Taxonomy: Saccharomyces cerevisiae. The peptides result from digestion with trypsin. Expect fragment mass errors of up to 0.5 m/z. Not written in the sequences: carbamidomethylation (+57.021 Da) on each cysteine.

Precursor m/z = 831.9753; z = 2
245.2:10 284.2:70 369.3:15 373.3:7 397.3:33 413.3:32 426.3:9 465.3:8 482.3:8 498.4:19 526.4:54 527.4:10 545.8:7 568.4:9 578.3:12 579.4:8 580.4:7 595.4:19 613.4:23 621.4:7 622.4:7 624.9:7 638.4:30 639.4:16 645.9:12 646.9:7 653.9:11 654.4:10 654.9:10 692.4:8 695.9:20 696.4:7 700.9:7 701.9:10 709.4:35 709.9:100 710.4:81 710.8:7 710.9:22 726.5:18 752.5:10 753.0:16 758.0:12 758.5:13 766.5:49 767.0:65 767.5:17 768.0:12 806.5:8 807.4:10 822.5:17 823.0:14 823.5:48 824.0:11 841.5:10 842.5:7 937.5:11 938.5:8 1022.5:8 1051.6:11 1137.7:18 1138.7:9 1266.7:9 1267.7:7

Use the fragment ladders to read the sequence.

Taking the precursor at m/z 831.9753 with its charge of 2+, we get a neutral mass of 1661.936 Da.

y ladder (C-terminus first), start = water + proton (19.018):
y2 245.2: +226.2 = a gap, perhaps E + P, or L/I + L/I
y3 373.3: +128.1 = K/Q
y5 638.4: +265.1 = a gap, perhaps H + K/Q
y6 709.4: +71.0 = A
y7 822.5: +113.1 = L/I
y8 937.5: +115.0 = D
y10 1137.7: +200.2 = a gap, perhaps A + E, or L/I + S, or T + V
y11 1266.7: +129.0 = E
Delta (MH+ - last y): 396.2 = a gap, left open

Reading the b ions from the N-terminus, with a proton (1.007) as the start:
b ion 284.2: +283.2 = a gap, perhaps P + W
b ion 397.3: +113.1 = L/I
b ion 526.4: +129.1 = E
b ion 613.4: +87.0 = S
b ion 726.5: +113.1 = L/I
b ion 841.5: +115.0 = D

Together the steps give [283.2]LESLDLA[265.1](K/Q)[226.2], with each open stretch written as its mass. Leu and Ile weigh the same, so both are written L.

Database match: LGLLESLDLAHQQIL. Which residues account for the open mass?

283.2 = LGL (calculated 283.190)
265.1 = HQ (calculated 265.117)
226.2 = IL (calculated 226.168)
Whole peptide: calculated 1661.935 Da, measured 1661.936.

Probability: 99%
Peak labels: 245.2 y2 | 373.3 y3 | 638.4 y5 | 709.4 y6 | 822.5 y7 | 937.5 y8 | 1137.7 y10 | 1266.7 y11 | 284.2 b3 | 397.3 b4 | 526.4 b5 | 613.4 b6 | 726.5 b7 | 841.5 b8 | 645.9 b12 2+ | 709.9 b13 2+ | 621.4 y5-NH3 | 692.4 y6-NH3 | 624.9 y11-H2O 2+ | 595.4 b6-H2O | 369.3 a4 | 498.4 a5 | 766.5 b14 2+ or y14-H2O 2+ | 823.0 precursor-H2O 2+ | 527.4 b5 iso1 | 639.4 y5 iso1 | 842.5 b8 iso1 | 938.5 y8 iso1 | 1138.7 y10 iso1 | 1267.7 y11 iso1